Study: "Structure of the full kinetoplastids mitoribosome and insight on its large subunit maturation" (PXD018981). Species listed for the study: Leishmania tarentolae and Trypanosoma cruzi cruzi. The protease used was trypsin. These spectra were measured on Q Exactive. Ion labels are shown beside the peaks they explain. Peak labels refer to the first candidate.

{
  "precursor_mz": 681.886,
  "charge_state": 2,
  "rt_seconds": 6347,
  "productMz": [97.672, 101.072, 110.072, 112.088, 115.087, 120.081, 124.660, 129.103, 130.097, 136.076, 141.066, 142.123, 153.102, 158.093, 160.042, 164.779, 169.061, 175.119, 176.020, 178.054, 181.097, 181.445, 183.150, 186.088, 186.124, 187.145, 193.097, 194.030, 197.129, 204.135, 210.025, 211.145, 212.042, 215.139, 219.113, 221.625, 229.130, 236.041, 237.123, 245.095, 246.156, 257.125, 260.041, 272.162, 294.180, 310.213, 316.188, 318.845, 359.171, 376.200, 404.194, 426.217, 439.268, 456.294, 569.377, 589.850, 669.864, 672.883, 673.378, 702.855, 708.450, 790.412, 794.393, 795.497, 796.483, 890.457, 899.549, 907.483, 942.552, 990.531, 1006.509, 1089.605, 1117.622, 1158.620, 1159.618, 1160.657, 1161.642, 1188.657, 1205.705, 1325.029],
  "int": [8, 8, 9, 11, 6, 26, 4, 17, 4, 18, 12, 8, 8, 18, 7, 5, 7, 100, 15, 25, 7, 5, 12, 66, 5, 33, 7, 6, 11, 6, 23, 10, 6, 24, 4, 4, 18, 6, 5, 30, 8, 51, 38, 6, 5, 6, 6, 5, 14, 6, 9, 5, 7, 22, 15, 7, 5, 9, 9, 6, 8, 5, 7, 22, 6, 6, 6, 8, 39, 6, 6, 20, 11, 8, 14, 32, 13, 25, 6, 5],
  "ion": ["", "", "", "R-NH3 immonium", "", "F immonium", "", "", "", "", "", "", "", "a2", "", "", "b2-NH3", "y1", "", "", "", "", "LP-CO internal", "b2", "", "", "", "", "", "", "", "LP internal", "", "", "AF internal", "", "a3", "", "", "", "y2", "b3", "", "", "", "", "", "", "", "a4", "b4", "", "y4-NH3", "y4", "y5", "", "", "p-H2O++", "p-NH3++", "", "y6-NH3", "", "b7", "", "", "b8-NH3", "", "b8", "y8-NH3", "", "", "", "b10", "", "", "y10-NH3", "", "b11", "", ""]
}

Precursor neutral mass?
1361.757 Da; that is (m/z − 1.00728) times 2.

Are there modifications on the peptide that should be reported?
No, there is none to report.

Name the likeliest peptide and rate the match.
ANAFFSRLPIAR (prob. 0.99)

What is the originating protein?
Uncharacterized protein (LtaPh_2005800, A0A640KL05, Leishmania tarentolae), residues 17 to 28; the same sequence is also encoded elsewhere (other genes: 1).

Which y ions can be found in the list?
y1, y2, y4 and y5.